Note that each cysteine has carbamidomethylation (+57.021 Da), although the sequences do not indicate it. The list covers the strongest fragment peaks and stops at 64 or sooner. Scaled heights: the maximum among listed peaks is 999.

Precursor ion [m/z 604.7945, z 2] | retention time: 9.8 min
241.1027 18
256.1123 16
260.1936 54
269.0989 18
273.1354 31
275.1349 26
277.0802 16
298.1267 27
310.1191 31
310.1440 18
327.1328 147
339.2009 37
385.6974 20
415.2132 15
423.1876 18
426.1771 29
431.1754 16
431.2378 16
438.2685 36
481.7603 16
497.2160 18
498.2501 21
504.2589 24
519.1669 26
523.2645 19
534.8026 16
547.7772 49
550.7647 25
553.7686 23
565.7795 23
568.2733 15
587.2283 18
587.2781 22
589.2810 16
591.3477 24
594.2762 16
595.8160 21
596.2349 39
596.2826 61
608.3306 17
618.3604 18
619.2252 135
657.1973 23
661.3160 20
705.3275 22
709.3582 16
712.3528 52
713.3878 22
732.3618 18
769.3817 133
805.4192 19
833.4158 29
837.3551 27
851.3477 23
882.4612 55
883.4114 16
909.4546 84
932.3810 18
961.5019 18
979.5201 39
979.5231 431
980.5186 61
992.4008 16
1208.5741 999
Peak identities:
m/z 260.1936: y2 +IK
m/z 504.2589: y4 +ED
m/z 712.3528: y6 +AH
m/z 769.3817: y7 +G
m/z 882.4612: y8 +L
m/z 979.5201: y9 +P
m/z 547.7772: y10²⁺ +D
m/z 327.1328: b3 +NDP
m/z 568.2733: b6 +LGA
m/z 705.3275: b7 +H
m/z 961.5019: y9-H2O
m/z 481.7603: y9-NH3²⁺
m/z 423.1876: b4-NH3
m/z 932.3810: b9-NH3
m/z 596.2826: parent-NH3²⁺
m/z 339.2009: int. PLGA
Suggested sequence: NDPLGAHEDIK
Conf.: 0.90
Modified residues: none
Elemental formula: C51H81N15O19
Theoretical neutral mass: 1207.5833 Da
Mass error: -7.3 ppm
Intensity explained: 22%
Backbone bonds with an ion: 8 of 10
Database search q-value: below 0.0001
From protein: Mitochondrial import receptor subunit TOM70 (TOM70, P07213)
Precursor neutral mass: 1207.574 Da
Order not fixed by the main ion series: E8-D9, I10-K11

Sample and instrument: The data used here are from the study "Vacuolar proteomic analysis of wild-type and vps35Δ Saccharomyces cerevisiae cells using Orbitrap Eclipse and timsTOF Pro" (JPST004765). The biological source of the sample is Saccharomyces cerevisiae. Sample conditions: strain: BY4741; material: isolated vacuoles; genotype: wild type; time: stationary phase. The digesting enzyme was trypsin.